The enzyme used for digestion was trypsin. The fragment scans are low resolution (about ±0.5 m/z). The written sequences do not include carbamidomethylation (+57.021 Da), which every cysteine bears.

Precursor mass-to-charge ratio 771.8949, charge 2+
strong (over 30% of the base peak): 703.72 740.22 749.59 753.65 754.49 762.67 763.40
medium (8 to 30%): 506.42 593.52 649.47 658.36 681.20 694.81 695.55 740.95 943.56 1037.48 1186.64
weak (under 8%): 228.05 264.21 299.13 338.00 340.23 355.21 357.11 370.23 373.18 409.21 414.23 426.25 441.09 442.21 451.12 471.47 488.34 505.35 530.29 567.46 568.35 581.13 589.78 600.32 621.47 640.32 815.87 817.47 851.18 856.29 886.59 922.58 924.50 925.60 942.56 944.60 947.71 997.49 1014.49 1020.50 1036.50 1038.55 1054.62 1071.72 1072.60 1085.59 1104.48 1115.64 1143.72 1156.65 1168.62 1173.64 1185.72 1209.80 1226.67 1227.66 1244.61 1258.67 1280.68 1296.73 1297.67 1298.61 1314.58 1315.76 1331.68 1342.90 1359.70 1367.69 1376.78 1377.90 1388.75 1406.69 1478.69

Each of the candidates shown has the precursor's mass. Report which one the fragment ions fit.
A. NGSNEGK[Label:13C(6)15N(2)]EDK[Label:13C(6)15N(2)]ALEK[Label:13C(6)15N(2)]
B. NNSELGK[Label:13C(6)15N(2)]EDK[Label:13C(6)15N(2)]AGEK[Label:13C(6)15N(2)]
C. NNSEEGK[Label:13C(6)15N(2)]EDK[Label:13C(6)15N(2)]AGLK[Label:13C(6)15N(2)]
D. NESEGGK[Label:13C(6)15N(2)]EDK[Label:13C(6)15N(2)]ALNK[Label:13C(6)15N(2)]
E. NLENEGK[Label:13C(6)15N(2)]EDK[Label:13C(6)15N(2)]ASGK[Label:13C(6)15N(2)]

Option E. The matched b and y ions number 4 for A, 5 for B, 5 for C, 5 for D and 22 for E.

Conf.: almost certain, 99%
Marked peaks: 299.13 is y3 | 357.11 is b3 | 370.23 is y4 | 488.34 is y5-H2O | 506.42 is y5 | 600.32 is b5 | 621.47 is y6 | 640.32 is b6-NH3 | 649.47 is y12-H2O^2 | 658.36 is y12^2 | 694.81 is b13^2 | 762.67 is parent-H2O^2 | 886.59 is y8 | 922.58 is b8 | 925.60 is y9-H2O | 943.56 is y9 | 944.60 is y9 iso1 | 1020.50 is b9-NH3 | 1037.48 is b9 | 1038.55 is b9 iso1 | 1054.62 is y10-H2O | 1072.60 is y10 | 1156.65 is b10-NH3 | 1168.62 is y11-H2O | 1173.64 is b10 | 1186.64 is y11 | 1226.67 is b11-H2O | 1244.61 is b11 | 1297.67 is y12-H2O | 1298.61 is y12-NH3 | 1314.58 is b12-NH3 | 1315.76 is y12 | 1331.68 is b12